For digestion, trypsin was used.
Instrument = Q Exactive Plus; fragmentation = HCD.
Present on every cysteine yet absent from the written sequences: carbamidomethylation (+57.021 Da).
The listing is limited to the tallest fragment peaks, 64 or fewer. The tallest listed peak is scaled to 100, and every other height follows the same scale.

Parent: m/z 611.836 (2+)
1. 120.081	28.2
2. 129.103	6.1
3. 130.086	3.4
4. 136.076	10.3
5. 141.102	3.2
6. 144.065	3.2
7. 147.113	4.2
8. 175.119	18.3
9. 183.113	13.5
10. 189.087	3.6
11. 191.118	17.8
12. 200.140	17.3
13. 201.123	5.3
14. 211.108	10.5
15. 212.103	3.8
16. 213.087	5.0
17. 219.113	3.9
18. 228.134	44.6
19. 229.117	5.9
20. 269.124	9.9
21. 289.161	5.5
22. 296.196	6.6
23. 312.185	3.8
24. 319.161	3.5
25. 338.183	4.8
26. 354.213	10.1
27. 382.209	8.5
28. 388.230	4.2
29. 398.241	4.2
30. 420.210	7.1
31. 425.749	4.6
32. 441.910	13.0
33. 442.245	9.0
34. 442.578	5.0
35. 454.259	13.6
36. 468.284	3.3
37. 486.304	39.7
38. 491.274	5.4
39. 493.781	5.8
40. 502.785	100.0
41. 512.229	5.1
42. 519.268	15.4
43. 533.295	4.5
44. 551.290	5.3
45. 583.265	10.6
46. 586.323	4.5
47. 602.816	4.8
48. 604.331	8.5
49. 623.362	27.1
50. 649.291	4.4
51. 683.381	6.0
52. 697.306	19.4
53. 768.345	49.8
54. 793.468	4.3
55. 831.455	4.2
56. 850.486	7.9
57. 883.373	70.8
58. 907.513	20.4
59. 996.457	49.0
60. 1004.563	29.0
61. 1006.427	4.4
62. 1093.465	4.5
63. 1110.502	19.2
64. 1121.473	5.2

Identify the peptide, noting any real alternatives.
#1 AFPGGGIHPITR | near certain

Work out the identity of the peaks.
y1 175.12 | y4 486.30 | y5 623.36 | y7 793.47 | y8 850.49 | y8(2+) 425.75 | y9 907.51 | y9(2+) 454.26 | y10 1004.56 | y10(2+) 502.79 | b2 219.11 | y7-H2O(2+) 388.23 | y10-H2O(2+) 493.78 | a2 191.12 | int PGG 212.10 | int GGI 228.13 | int PGGG 269.12 | int PGGGI 382.21 | int PGGGIH 519.27 | imm. F 120.08

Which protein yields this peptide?
Exocyst complex component EXO70B2 (EXO70B2, Q9LMJ4), residues 376 to 387; it is shared, with other genes numbering 3.

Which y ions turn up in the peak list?
y1, y4, y5, y7, y8, y9 and y10.